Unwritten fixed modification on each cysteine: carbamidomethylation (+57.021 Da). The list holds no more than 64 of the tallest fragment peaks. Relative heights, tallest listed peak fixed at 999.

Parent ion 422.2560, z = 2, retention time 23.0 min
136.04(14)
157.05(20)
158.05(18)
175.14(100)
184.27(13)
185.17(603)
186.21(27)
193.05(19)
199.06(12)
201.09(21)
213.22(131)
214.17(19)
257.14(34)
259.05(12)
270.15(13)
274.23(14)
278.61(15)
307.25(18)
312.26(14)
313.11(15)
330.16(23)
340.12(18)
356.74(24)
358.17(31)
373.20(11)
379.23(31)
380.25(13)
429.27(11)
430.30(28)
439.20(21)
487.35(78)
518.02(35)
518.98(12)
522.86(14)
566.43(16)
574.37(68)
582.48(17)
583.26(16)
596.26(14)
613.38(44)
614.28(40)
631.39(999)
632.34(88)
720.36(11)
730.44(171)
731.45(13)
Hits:
1) IVGSGGVVR (confidence 99%)
Modified residues: none; Elemental formula: C36H66N12O11; Calculated mass: 842.4974 Da; Intensity explained: 80%; Observed mass: 842.497 Da
Peak labels: y7 (631.39), a2 (185.17), y8 (730.44), b2 (213.22), y1 (175.14), y7 isotope (632.34), y5 (487.35), y6 (574.37), y7-H2O (613.38), y2-NH3 (257.14), y4 (430.30), y8-H2O++ (356.74), y8 isotope (731.45)

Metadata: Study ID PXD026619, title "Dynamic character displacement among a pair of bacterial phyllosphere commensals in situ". The study covers Rhizobium sp. Leaf68 and Sphingomonas sp. Leaf257. Enzyme: trypsin. Run on Orbitrap Fusion, fragmented with HCD. Fragment m/z values are accurate only to about 0.5.